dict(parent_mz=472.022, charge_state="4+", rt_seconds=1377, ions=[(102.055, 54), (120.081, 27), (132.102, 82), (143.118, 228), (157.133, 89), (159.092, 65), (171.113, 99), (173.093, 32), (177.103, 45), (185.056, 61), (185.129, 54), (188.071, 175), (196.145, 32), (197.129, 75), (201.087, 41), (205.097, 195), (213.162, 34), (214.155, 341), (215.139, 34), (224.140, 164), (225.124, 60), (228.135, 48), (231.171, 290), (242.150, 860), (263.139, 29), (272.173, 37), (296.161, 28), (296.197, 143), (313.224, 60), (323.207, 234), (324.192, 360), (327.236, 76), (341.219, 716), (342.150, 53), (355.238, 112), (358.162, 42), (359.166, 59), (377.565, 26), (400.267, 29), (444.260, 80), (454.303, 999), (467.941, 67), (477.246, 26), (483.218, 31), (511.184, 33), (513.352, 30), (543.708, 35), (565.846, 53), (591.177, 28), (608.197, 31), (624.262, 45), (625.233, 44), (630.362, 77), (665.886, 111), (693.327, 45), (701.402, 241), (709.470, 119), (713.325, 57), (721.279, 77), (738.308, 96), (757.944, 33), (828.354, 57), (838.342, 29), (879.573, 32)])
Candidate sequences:
1. GLEAIAAEGGHGIPVIKPR [secure]
Modifications: none
Molecular formula: C84H141N25O24
Calculated monoisotopic mass: 1884.0581 Da
Matched intensity: 19%
Backbone bonds with an ion: 11 of 18
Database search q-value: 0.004
Stretches of unproven order: G1-L2, E3-A4, G9-H11, G12-I13, P14-V15, P18-R19
Fragment matches: {"272.173": "y2", "400.267": "y3", "513.352": "y4", "709.470": "y6", "355.238": "y6++", "879.573": "y8", "565.846": "y11++", "377.565": "y11+++", "630.362": "y12++", "665.886": "y13++", "444.260": "y13+++", "701.402": "y14++", "467.941": "y14+++", "757.944": "y15++", "171.113": "b2", "143.118": "a2", "102.055": "immonium E"}

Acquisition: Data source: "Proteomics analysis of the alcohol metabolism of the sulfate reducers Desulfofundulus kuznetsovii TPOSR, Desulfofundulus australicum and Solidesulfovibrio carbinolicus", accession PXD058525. Experimental condition: organism: Desulfofundulus kuznetsovii; strain: TPOSR; material: cells; genotype: wild type; treatment: electron donor: lactate (control); dose: 20 mM; time: mid-exponential phase; setting: 55 °C. The protease here was trypsin. Spectra were recorded on Orbitrap Exploris 480 using HCD fragmentation.